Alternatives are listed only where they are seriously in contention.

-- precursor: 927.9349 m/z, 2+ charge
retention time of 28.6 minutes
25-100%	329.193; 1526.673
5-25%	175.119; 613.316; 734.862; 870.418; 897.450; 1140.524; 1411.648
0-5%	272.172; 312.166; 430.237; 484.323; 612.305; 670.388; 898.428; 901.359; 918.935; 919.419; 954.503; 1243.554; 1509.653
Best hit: DVGDAGDRDGTALPADPGR
Conf.: 0.90
Elemental formula: C74H119N25O31
Matched intensity: 90%
Bond coverage: 8 of 18
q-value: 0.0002
From protein: Polysaccharide biosynthesis protein with aminopeptidase-like domain (FRAAL6242, Q0RCG0)
Position in protein: 28-46
Neutral mass: 1853.855 Da
Residues the ladder does not order: V2-D4, A5-D7, R8-D9, G10-L13, P14-A15, P17-G18
Fragment matches: y1 = 175.119; y3 = 329.193; y6 = 612.305; y10 = 954.503; y12^2+ = 613.316; y15^2+ = 734.862; y18^2+ = 870.418; b9 = 901.359; b13 = 1243.554; b15 = 1411.648; b16 = 1526.673; y3-NH3 = 312.166; b16-NH3 = 1509.653; precursor-H2O^2+ = 918.935; precursor-NH3^2+ = 919.419

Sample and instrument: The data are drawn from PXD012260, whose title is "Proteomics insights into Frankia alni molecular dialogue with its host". This sample is of Frankia alni ACN14a origin. Sample conditions: strain: ACN14a. The peptides come from proteins digested with trypsin. Note that the instrument was Q Exactive.